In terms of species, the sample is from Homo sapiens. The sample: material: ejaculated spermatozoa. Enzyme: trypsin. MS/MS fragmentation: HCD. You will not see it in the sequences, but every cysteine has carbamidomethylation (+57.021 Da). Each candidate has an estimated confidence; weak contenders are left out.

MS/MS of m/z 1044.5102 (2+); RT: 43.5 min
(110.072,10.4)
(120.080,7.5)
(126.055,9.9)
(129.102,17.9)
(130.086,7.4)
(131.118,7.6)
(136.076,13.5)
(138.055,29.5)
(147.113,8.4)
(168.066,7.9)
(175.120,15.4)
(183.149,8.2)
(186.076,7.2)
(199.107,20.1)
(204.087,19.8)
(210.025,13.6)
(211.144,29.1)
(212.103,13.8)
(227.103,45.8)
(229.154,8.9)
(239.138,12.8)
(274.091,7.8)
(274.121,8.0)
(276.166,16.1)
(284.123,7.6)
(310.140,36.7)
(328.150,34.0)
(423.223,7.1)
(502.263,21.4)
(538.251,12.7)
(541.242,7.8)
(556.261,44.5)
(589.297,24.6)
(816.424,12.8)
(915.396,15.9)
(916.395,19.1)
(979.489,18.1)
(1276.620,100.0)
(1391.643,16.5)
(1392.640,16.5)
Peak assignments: 175.120 y1, 276.166 y2, 502.263 y4, 589.297 y5, 816.424 y7, 979.489 y8, 1276.620 y11, 1391.643 y12, 239.138 b2-H2O, 229.154 a2, 284.123 internal DPA, 310.140 internal PET-H2O, 328.150 internal PET, 556.261 internal PETLD, 136.076 imm Y, 1392.640 y12 isotope
Peptide candidates: {"(ac)-TLPETLDPAEYNISPETR": "90%"}
Mods: acetylation on the N-terminus
Elemental formula: C91H142N22O34
Monoisotopic mass: 2087.0059 Da
Precursor error: -0.0 ppm
Matched intensity: 54%
Protein: NADH dehydrogenase [ubiquinone] 1 beta subcomplex subunit 4 (NDUFB4, O95168)
Taxon: Homo sapiens
Measured neutral mass: 2087.006 Da